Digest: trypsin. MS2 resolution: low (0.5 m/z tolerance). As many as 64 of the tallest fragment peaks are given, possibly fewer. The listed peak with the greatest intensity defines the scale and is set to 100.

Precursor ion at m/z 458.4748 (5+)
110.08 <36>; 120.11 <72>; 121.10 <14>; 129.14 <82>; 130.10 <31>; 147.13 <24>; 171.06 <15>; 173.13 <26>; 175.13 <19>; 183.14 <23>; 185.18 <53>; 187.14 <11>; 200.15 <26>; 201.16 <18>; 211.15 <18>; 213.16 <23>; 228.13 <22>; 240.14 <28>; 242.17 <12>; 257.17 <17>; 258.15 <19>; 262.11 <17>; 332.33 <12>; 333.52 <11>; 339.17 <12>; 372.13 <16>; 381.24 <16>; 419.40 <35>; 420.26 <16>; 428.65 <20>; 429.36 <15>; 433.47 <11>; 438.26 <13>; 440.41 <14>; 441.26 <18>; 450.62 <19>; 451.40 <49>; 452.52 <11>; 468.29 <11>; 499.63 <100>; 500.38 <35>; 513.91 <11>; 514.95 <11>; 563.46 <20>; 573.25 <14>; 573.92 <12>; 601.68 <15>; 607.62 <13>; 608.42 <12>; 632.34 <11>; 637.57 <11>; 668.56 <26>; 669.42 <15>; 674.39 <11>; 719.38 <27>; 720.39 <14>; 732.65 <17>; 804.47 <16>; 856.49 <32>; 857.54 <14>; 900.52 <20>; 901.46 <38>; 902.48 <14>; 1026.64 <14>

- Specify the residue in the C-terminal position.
  That is lysine (K).

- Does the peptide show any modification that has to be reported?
  No reportable modification.

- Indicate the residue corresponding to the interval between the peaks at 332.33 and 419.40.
  The peaks are 87.07 apart, matching serine (S) with residue mass 87.03.

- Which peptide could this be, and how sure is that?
  VLGSINIKKPLVAVHSNVSGQK (very strong, 99%)

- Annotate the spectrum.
  imm. H 110.08
y1-H2O 129.14
y1 147.13
a2 185.18
b2 213.16
a3 242.17
y2-H2O 257.17
y2-NH3 258.15
y3 332.33
y4 419.40
y10++ 513.91
y11++ 563.46
y6 632.34
y13++ 668.56
y7 719.38
y7 13C 720.39
y14++ 732.65
y8 856.49
y8 13C 857.54
y10 1026.64

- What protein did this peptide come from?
  Malonyl-CoA-acyl carrier protein transacylase, mitochondrial (Mcat, Q8R3F5), residues 282 to 303.

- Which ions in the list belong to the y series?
  y1, y3, y4, y6, y7, y8, y10, y11, y13 and y14.